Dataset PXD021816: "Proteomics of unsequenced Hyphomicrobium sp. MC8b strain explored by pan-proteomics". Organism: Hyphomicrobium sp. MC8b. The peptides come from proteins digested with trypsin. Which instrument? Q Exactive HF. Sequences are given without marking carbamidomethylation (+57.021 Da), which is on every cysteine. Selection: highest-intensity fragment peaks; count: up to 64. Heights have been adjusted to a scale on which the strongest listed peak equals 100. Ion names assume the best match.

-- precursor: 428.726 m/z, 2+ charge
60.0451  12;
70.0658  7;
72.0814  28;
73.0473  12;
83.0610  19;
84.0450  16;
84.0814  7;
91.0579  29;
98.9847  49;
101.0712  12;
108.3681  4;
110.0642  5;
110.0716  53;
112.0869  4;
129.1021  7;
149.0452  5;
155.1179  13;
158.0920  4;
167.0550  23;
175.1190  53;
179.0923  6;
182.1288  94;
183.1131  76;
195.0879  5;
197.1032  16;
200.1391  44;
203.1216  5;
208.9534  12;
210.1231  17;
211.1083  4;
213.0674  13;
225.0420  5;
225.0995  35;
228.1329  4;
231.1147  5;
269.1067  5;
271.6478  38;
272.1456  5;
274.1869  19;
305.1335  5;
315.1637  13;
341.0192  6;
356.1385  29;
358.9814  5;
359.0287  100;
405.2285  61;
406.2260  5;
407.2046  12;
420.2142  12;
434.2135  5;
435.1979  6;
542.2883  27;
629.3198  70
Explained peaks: 175.1190 is y1 +R | 274.1869 is y2 +V | 405.2285 is y3 +M | 542.2883 is y4 +H | 271.6478 is y4^2+ | 629.3198 is y5 +S | 228.1329 is b2 +QV | 315.1637 is b3 +S | 158.0920 is y1-17 | 210.1231 is b2-18 | 211.1083 is b2-17 | 434.2135 is b4-18 | 435.1979 is b4-17 | 101.0712 is a1 | 200.1391 is a2 | 420.2142 is parent-17^2+ | 197.1032 is int SH-28 | 203.1216 is int MV-28 | 225.0995 is int SH | 231.1147 is int MV | 269.1067 is int HM | 356.1385 is int SHM | 60.0451 is imm(S) | 72.0814 is imm(V) | 84.0450 is imm(Q-17) | 110.0716 is imm(H) | 112.0869 is imm(R-17)
Top candidate: QVSHMVR (99%)
Modified residues: none
Molecular formula: C35H61N13O10S
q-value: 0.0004
Protein: Cobaltochelatase subunit CobS (HYPDE_39008, N0BGB3)
Protein positions: 250-256
Observed mass: 855.437 Da
Order not shown by the fragments: Q1-V2